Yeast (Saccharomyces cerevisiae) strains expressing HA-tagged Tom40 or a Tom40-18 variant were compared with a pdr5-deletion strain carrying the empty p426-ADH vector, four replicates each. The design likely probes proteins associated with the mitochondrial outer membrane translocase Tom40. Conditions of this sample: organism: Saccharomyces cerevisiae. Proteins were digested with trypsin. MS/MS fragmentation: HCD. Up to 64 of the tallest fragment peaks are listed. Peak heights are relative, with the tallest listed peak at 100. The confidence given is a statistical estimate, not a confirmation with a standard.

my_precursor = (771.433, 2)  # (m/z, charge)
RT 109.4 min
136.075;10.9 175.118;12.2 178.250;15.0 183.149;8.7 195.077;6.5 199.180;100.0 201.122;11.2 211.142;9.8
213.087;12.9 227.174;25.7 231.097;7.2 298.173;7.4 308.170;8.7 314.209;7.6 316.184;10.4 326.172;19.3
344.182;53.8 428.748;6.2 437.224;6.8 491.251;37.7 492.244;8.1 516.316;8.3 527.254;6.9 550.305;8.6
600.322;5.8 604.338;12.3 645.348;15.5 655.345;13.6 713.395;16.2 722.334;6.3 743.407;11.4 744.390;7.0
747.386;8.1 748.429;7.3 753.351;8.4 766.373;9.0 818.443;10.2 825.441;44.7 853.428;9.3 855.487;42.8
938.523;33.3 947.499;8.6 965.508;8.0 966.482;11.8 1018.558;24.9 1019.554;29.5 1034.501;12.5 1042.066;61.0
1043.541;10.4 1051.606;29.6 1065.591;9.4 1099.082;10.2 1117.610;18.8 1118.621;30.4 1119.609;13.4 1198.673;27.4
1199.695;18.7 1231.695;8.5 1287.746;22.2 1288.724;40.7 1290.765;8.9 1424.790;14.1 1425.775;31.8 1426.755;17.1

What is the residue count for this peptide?
The peptide has 13 residues.

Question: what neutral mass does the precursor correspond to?
1540.851 Da, where the mass equals 2 times (m/z − 1.00728).

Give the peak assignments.
344.182,b3+
825.441,y7+
491.251,b4+
938.523,y8+
1051.606,y9+
1198.673,y10+
326.172,b3-H2O+
655.345,y5+
213.087,b2-H2O+
604.338,b5+
316.184,a3+
308.170,GIH internal
231.097,b2+

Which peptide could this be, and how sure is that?
[Acetyl]-STLFLIGIHEIEK
How sure: confident, 99%
Next best: -

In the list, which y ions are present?
y5, y7, y8, y9 and y10.

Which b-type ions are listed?
b2, b3, b4 and b5.